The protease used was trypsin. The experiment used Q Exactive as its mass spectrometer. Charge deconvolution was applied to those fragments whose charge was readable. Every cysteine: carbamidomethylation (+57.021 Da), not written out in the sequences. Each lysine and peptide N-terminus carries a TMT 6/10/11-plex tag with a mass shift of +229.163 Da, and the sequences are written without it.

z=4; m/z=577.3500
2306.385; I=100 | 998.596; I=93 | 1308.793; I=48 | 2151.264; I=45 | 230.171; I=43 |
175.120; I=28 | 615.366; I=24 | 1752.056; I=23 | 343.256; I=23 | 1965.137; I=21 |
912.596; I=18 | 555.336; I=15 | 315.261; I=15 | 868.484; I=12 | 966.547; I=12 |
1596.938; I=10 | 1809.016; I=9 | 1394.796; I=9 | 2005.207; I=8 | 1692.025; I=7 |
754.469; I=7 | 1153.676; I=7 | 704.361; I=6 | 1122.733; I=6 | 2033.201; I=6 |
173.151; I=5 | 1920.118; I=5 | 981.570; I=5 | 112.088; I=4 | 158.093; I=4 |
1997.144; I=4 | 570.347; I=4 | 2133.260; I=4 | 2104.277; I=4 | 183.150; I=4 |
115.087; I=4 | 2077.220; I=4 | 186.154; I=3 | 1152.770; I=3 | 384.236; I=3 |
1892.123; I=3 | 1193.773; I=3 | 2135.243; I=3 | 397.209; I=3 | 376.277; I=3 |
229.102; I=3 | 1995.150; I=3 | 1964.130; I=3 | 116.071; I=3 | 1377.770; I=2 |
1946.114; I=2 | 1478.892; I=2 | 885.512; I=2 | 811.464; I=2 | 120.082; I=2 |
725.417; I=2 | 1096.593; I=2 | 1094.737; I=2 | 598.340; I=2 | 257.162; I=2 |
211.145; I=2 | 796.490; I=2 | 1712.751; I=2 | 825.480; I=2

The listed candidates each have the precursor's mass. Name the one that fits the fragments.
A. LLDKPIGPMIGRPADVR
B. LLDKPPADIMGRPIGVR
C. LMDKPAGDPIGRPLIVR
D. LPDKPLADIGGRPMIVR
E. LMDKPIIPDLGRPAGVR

D: LPDKPLADIGGRPMIVR.

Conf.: 0.99
Fragment matches:
| m/z | ion |
|---|---|
| 2306.385 | precursor |
| 998.596 | y9 |
| 1308.793 | b8 |
| 230.171 | intact tag |
| 175.120 | y1 |
| 615.366 | y5 |
| 1752.056 | y14 |
| 343.256 | b1 |
| 912.596 | b4 |
| 555.336 | b3 |
| 315.261 | a1 |
| 868.484 | y8-NH3 |
| 1394.796 | y13 |
| 2005.207 | a15 |
| 1692.025 | b12 |
| 1122.733 | b6 |
| 2033.201 | b15 |
| 1920.118 | b14 |
| 981.570 | y9-NH3 |
| 112.088 | R-NH3 immonium |
| 158.093 | y1-NH3 |
| 570.347 | int PDK |
| 183.150 | int PL-CO |
| 384.236 | int IGGR |
| 1892.123 | a14 |
| 1193.773 | b7 |
| 397.209 | int PLAD |
| 229.102 | int PM |
| 1964.130 | y16 |
| 1377.770 | y13-NH3 |
| 1946.114 | y16-H2O |
| 1478.892 | b10 |
| 885.512 | y8 |
| 811.464 | y7-NH3 |
| 1096.593 | y10-NH3 |
| 1094.737 | a6 |
| 598.340 | y5-NH3 |
| 257.162 | y2-NH3 |
| 211.145 | int PL |